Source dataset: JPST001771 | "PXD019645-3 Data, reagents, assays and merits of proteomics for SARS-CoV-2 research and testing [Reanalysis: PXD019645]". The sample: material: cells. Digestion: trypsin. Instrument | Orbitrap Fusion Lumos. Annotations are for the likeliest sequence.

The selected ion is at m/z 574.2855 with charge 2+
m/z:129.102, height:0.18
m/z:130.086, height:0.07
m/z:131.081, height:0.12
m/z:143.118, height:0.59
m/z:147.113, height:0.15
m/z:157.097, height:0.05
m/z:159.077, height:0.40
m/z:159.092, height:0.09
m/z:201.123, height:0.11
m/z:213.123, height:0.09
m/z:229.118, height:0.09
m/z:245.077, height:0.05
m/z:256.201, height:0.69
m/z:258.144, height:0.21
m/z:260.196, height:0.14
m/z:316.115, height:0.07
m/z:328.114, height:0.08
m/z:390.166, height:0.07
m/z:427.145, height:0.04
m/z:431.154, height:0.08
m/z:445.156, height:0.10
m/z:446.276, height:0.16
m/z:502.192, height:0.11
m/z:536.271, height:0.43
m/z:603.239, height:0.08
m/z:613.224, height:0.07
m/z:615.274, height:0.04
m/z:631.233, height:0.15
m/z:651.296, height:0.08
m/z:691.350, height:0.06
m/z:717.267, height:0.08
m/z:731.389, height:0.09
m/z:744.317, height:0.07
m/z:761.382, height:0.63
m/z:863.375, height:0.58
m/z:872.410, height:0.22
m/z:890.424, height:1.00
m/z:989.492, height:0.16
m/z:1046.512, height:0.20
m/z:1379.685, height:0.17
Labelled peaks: 147.11 = y(1) +K | 260.20 = y(2) +I | 446.28 = y(3) +W | 761.38 = y(6) +ADE | 890.42 = y(7) +E | 989.49 = y(8) +V | 1046.51 = y(9) +G | 159.08 = b(2) +TG | 258.14 = b(3) +V | 129.10 = y(1)-H2O | 130.09 = y(1)-NH3 | 872.41 = y(7)-H2O | 131.08 = a(2) | 157.10 = int. GV | 201.12 = int. VE-CO | 229.12 = int. VE | 245.08 = int. DE | 316.12 = int. EAD | 431.15 = int. DEW | 445.16 = int. EADE | 502.19 = int. ADEW | 159.09 = W immonium
Peptide matches:
- TGVEADEWIK (prob. 0.99)
Theoretical neutral mass: 1146.5557 Da
Precursor mass error: +0.6 ppm
Share of listed intensity explained: 56%
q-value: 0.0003
Precursor neutral mass: 1146.556 Da